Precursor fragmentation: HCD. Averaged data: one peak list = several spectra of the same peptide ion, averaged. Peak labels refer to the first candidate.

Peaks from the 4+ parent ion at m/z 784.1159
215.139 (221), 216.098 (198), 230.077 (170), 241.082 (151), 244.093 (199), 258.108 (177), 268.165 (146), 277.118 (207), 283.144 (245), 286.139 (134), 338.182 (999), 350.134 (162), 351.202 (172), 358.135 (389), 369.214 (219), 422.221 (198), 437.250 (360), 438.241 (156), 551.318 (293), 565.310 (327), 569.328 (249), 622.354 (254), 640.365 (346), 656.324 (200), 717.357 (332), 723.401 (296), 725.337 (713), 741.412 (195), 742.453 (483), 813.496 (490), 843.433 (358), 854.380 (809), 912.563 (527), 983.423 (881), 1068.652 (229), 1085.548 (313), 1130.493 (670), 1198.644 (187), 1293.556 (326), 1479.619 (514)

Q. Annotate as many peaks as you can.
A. 338.182 (y2+), 983.423 (y7+), 854.380 (y6+), 725.337 (y5+), 1130.493 (y8+), 1479.619 (y11+), 358.135 (int NDQ), 437.250 (y3+), 640.365 (b7+), 565.310 (y4+), 1293.556 (y9+), 1085.548 (b11+), 723.401 (b8-H2O+), 551.318 (b6-H2O+), 622.354 (b7-H2O+), 569.328 (b6+), 369.214 (b4+), 277.118 (int FE), 244.093 (int DQ), 216.098 (int SQ), 741.412 (b8+), 258.108 (int QE), 351.202 (b4-H2O+), 230.077 (int ND), 350.134 (int GEY), 268.165 (b3+), 286.139 (int VGE)

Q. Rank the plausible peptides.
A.
#1 PLGTSLATSQEINDQVGEYFEEC(cam)QVYR: 0.99

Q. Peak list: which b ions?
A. b3, b4, b6, b7, b8 and b11.

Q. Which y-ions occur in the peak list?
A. y2, y3, y4, y5, y6, y7, y8, y9 and y11.

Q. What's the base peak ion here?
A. m/z 338.182: y2+, the last 2 residues (YR), charge 1+.

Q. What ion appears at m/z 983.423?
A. Ion: y7+. m/z: 983.423. Corresponds to the last 7 residues (EECQVYR), charge 1+.